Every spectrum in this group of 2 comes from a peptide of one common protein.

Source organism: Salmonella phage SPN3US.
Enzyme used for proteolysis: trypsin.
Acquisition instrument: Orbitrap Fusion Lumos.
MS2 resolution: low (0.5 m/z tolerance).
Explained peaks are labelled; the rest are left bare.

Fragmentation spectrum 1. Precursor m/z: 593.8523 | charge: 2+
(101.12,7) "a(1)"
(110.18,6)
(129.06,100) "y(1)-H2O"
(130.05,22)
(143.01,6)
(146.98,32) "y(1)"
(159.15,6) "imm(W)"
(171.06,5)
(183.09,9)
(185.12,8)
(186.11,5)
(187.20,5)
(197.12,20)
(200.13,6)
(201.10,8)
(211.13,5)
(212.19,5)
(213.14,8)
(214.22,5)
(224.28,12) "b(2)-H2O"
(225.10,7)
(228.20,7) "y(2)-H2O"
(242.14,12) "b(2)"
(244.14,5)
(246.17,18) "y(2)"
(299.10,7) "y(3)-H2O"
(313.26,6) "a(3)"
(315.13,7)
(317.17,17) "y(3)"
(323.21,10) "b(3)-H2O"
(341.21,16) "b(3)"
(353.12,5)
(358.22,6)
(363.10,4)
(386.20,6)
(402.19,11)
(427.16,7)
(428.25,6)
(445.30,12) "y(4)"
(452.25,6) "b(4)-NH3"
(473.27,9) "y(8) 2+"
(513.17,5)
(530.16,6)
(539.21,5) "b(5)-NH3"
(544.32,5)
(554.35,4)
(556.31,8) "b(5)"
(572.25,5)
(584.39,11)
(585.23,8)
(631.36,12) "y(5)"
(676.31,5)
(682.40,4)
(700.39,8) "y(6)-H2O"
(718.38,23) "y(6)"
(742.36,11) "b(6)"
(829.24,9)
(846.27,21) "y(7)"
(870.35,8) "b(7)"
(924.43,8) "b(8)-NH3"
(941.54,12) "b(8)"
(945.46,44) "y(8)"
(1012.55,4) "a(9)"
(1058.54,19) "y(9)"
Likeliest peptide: KLVQSWQAVK
Estimated confidence: 0.99
Other contenders: none close

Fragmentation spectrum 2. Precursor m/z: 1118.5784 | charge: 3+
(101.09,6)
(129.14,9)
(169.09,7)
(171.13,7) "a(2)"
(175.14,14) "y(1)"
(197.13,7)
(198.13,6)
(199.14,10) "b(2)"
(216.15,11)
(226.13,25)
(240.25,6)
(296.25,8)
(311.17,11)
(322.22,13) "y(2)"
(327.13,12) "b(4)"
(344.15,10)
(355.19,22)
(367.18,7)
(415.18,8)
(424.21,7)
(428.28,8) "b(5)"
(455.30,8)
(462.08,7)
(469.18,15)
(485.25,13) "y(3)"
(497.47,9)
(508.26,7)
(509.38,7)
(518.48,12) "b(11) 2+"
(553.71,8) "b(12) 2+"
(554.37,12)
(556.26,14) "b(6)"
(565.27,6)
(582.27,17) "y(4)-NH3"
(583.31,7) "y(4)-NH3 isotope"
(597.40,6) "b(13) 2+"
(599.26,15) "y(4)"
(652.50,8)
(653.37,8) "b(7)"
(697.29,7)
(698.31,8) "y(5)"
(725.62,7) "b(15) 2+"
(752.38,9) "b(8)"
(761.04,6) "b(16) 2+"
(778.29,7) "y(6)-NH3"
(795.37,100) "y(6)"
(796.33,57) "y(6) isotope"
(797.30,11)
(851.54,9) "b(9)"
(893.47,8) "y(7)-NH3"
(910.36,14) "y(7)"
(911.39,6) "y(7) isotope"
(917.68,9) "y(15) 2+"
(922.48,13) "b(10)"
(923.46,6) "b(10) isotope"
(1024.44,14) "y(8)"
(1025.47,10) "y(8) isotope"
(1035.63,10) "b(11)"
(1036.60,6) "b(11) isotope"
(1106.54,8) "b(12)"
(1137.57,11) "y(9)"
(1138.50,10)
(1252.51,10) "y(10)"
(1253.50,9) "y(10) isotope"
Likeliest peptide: TPAGTKPVVALASQQAPQENLDLNDPVNYFR
Estimated confidence: 0.99
Other contenders: none close

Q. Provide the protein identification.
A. Uncharacterized protein (SPN3US_0032, G5DEC5).

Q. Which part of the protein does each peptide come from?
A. KLVQSWQAVK (137-146), TPAGTKPVVALASQQAPQENLDLNDPVNYFR (311-341).

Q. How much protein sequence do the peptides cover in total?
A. 41 of 455 amino acid residues (9%).